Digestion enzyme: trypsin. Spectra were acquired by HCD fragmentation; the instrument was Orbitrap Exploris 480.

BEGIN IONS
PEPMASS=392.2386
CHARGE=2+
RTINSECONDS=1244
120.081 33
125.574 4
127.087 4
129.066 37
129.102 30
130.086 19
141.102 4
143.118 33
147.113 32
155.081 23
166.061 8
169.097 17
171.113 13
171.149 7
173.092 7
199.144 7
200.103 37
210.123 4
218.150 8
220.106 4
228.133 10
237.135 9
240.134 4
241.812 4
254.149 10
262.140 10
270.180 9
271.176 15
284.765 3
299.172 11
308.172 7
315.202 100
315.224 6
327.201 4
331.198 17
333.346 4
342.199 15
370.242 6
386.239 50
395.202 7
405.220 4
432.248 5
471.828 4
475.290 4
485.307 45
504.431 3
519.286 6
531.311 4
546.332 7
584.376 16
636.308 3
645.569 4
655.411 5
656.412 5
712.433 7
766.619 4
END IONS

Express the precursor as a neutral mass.
M = (m/z − 1.00728) × 2 = 782.463 Da.

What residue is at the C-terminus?
K, lysine.

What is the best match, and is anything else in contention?
1. AGAVVAPAK (prob. 99%)

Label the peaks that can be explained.
129.066	b2
129.102	y1-H2O
130.086	y1-NH3
141.102	int(AP-CO)
143.118	int(AV-CO)
147.113	y1
169.097	int(AP)
171.113	int(AV)
171.149	int(VV-CO)
199.144	int(VV)
200.103	b3
218.150	y2
228.133	int(GAV)
240.134	int(APA)
270.180	int(AVV)
271.176	a4
299.172	b4
315.202	y3
327.201	int(GAVV)
386.239	y4
485.307	y5
584.376	y6
655.411	y7
712.433	y8

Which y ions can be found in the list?
y1, y2, y3, y4, y5, y6, y7 and y8.